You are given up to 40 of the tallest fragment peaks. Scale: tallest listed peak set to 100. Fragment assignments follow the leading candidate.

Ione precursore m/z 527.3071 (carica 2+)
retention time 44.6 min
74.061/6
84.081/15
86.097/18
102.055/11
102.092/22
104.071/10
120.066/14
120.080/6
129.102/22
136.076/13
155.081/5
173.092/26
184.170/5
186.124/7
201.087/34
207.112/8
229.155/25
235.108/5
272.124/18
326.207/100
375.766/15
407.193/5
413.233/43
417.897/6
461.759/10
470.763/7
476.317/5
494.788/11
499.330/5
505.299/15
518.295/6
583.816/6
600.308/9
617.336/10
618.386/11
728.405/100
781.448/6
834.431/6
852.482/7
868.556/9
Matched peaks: 84.081 -> K-NH3 immonium; 86.097 -> L/I immonium; 102.055 -> E immonium; 229.155 -> y_2; 235.108 -> b_5-H2O++; 326.207 -> y_3; 413.233 -> b_8++; 461.759 -> b_9++; 600.308 -> b_6; 728.405 -> b_7
Proposed peptides: {"GERSGLKPPL": 0.90}
Formula: C46H80N14O14
Share of listed intensity explained: 51%
Bonds covered: 4 of 9
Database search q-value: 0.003
Observed mass: 1052.600 Da
Order not shown by the fragments: G1-L6
Further peaks fit a co-eluting peptide: AEAYLGKTVT/2 at m/z 526.79, with 120.066 -> y_1; 201.087 -> b_2; 272.124 -> b_3; 505.299 -> y_5; 618.386 -> y_6; 781.448 -> y_7; 834.431 -> b_8; 852.482 -> y_8

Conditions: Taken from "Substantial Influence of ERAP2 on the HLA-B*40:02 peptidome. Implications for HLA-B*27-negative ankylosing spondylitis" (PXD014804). The sample was prepared from Homo sapiens. These are peptides measured without any protease digest. Instrument = Q Exactive; fragmentation = HCD.